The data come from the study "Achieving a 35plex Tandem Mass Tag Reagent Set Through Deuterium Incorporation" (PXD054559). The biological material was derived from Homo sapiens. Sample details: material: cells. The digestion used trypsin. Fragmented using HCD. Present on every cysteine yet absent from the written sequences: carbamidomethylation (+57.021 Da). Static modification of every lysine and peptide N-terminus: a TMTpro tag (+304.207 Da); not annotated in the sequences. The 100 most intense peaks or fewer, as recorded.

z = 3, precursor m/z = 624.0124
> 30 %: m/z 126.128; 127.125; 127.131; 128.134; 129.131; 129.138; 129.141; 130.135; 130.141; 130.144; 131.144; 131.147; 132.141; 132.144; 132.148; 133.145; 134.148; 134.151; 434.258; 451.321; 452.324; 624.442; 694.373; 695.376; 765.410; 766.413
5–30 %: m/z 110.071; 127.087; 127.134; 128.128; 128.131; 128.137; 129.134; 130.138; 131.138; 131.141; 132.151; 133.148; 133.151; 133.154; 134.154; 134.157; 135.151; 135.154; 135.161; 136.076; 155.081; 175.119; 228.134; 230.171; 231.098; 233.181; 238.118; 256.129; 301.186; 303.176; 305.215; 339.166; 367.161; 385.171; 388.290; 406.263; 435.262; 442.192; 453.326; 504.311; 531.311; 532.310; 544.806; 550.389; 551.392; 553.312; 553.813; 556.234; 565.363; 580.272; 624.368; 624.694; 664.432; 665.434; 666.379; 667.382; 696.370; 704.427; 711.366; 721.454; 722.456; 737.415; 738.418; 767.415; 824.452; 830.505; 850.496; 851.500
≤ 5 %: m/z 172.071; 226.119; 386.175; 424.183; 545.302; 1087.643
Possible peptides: {"EPYAPGTEGNVK": "secure, 99%"}
Formula: C71[13C]14H134N16[15N]4O26
Theoretical neutral mass: 1869.0129 Da
Mass error: +1.3 ppm
Share of listed intensity explained: 89%
Bonds covered: 9 of 11
Protein: Zinc finger and BTB domain-containing protein 11 (ZBTB11, O95625)
Position in protein: 19-30
Species: Homo sapiens
Measured neutral mass: 1869.015 Da
Order taken from the database: P5-T7
Annotation:
451.321  y1
550.389  y2
664.432  y3
721.454  y4
850.496  y5
553.312  y8 2+
434.258  b1
531.311  b2
694.373  b3
765.410  b4
704.427  y4-NH3
406.263  a1
666.379  a3
737.415  a4
127.087  int PG-CO
155.081  int PG
172.071  int GN
226.119  int APG
231.098  int TE
238.118  int PGT-H2O
256.129  int PGT
385.171  int PGTE
442.192  int PGTEG
556.234  int PGTEGN
136.076  imm. Y
305.215  whole tag
126.128  reporter
127.125  reporter
127.131  reporter
127.134  reporter
128.128  reporter
128.131  reporter
128.134  reporter
128.137  reporter
129.131  reporter
129.134  reporter
129.138  reporter
129.141  reporter
130.135  reporter
130.138  reporter
130.141  reporter
130.144  reporter
131.138  reporter
131.141  reporter
131.144  reporter
131.147  reporter
132.141  reporter
132.144  reporter
132.148  reporter
132.151  reporter
133.145  reporter
133.148  reporter
133.151  reporter
133.154  reporter
134.148  reporter
134.151  reporter
134.154  reporter
134.157  reporter
135.151  reporter
135.154  reporter
135.161  reporter
386.175  int PGTE 13C
435.262  b1 13C
452.324  y1 13C
453.326  y1 13C2
532.310  b2 13C
551.392  y2 13C
665.434  y3 13C
667.382  a3 13C
695.376  b3 13C
722.456  y4 13C
738.418  a4 13C
766.413  b4 13C
767.415  b4 13C2
851.500  y5 13C